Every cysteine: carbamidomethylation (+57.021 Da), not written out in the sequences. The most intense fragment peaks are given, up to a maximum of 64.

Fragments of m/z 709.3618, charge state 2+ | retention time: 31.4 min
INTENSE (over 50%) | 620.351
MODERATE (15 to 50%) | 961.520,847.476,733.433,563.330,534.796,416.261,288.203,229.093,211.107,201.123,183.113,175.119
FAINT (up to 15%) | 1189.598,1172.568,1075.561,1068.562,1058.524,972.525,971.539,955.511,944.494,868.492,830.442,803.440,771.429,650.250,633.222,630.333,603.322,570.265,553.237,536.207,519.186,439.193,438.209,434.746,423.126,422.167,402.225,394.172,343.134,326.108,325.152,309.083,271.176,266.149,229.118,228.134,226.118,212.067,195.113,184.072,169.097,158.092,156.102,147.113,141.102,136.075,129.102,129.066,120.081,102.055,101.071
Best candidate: EVNNNNLGFQLR (prob. 99%)
Modifications: none
Calculated monoisotopic mass: 1416.7110 Da
Share of listed intensity explained: 63%
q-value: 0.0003
Protein match: Uncharacterized protein (LOC106570873, A0ABM3CXL7)
Position in protein: 187-198
Protein's organism: Salmo salar
Residues the ladder does not order: E1-V2
Peak assignments:
* 101.07 = Q immonium
* 102.06 = a1
* 120.08 = F immonium
* 158.09 = y1-NH3
* 175.12 = y1
* 201.12 = a2
* 211.11 = b2-H2O
* 228.13 = internal NL
* 229.09 = internal NN
* 229.12 = b2
* 271.18 = y2-NH3
* 288.20 = y2
* 325.15 = b3-H2O
* 343.13 = internal NNN
* 416.26 = y3
* 439.19 = b4-H2O
* 553.24 = b5-H2O
* 563.33 = y4
* 603.32 = y5-NH3
* 620.35 = y5
* 733.43 = y6
* 847.48 = y7
* 944.49 = y8-NH3
* 961.52 = y8
* 1075.56 = y9
* 1189.60 = y10

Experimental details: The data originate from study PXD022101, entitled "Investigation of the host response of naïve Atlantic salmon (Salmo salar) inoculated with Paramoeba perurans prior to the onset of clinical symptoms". Sample organism: Salmo salar. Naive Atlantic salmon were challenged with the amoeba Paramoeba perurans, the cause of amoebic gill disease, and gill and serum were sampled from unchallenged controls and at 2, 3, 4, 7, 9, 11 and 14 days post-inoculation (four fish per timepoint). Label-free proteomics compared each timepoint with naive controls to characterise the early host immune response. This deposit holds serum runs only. Recorded for this sample: material: blood serum. Digestion enzyme: trypsin. The spectra come from Q Exactive, and fragmentation was by HCD.